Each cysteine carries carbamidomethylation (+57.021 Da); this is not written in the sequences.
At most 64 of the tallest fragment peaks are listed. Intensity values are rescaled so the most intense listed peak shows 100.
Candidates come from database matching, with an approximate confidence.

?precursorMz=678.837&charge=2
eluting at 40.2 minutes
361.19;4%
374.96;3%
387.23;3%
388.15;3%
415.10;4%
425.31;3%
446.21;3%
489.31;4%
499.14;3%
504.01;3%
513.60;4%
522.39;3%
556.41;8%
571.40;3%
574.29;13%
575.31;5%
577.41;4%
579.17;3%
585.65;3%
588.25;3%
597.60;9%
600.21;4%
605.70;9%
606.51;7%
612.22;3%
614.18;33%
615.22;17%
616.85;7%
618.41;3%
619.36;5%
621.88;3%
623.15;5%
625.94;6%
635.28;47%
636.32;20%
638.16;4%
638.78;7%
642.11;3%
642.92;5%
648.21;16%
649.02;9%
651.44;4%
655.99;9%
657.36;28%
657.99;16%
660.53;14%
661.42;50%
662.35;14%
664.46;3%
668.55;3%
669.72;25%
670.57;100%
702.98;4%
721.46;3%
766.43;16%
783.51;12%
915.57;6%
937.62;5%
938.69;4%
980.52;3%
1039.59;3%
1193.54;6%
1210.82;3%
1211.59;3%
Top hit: [Carbamyl]-RIEGHFPGASDK
Certainty: 80%
Peak assignments:
| m/z | ion |
|---|---|
| 425.31 | b3-17 |
| 556.41 | y6-18 |
| 574.29 | y6 |
| 575.31 | y6 isotope |
| 618.41 | b5-18 |
| 619.36 | b5-17 |
| 669.72 | precursor-18^2+ |
| 721.46 | y7 |
| 766.43 | b6-17 |
| 783.51 | b6 |
| 915.57 | y9 |
| 937.62 | b8 |
| 938.69 | b8 isotope |
| 1193.54 | b11-17 |

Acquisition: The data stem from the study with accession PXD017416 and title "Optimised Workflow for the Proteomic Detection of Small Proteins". Taxonomy: Bacillus subtilis subsp. subtilis str. 168. The sample: strain: 168 trp+; material: cells; extract: Lys-C digest; method: LTQ Orbitrap Elite, CID. Fragmentation by CID. Fragments were measured at unit resolution, so match them within 0.5 m/z.